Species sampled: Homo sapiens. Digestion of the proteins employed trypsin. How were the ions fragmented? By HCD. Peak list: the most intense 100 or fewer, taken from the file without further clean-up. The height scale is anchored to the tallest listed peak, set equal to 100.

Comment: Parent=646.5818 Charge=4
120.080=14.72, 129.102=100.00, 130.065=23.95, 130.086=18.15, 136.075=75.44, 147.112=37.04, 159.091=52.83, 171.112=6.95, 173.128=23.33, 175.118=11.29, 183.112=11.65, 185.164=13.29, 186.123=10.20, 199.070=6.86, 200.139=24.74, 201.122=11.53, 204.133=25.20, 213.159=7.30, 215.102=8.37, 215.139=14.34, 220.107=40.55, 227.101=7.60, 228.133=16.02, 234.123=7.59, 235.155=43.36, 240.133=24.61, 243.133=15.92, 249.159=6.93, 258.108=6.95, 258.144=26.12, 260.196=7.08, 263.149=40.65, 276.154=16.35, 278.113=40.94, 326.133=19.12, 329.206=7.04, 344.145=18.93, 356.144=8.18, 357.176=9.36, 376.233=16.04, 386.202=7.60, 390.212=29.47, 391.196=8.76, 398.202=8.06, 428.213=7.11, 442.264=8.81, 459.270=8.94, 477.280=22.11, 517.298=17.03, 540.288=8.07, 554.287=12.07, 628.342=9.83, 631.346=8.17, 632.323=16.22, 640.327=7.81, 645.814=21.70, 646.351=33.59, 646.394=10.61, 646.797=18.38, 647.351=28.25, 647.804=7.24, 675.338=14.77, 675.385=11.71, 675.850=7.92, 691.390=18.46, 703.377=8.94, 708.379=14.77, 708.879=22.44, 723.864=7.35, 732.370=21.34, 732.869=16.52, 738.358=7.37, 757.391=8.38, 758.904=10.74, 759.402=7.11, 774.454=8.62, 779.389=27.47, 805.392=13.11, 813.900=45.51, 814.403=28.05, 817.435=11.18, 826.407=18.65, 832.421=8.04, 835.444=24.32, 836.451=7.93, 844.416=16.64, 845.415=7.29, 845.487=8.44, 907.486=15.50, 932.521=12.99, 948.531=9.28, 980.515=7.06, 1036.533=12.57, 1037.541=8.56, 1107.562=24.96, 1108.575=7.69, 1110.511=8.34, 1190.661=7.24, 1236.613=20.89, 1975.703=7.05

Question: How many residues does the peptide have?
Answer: Its length is 21 residues.

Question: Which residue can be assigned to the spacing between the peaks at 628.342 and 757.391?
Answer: The match is glutamine (Q) with deamidation: gap 129.049, residue mass 129.043.

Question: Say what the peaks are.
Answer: {"147.112": "y1", "276.154": "y2", "517.298": "y4", "632.323": "y5", "779.389": "y6", "907.486": "y7", "1036.533": "y8", "1107.562": "y9", "554.287": "y9(2+)", "1236.613": "y10", "732.370": "y12(2+)", "813.900": "y13(2+)", "200.139": "b2", "442.264": "b4", "628.342": "b5", "757.391": "b6", "844.416": "b7", "129.102": "y1-H2O", "130.086": "y1-NH3", "258.144": "y2-H2O", "386.202": "y3-H2O", "723.864": "y12-NH3(2+)", "805.392": "y13-NH3(2+)", "183.112": "b2-NH3", "826.407": "b7-H2O", "357.176": "internal NLE", "391.196": "internal IYN", "428.213": "internal NLEA", "120.080": "immonium F", "136.075": "immonium Y", "159.091": "immonium W", "732.869": "y12(2+) 13C", "814.403": "y13(2+) 13C", "845.415": "b7 13C", "1037.541": "y8 13C"}

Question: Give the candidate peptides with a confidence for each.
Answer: AKELWQ(deam)SIYNLEAEKFDLQEK
Assignment confidence: confident
Also possible: n/a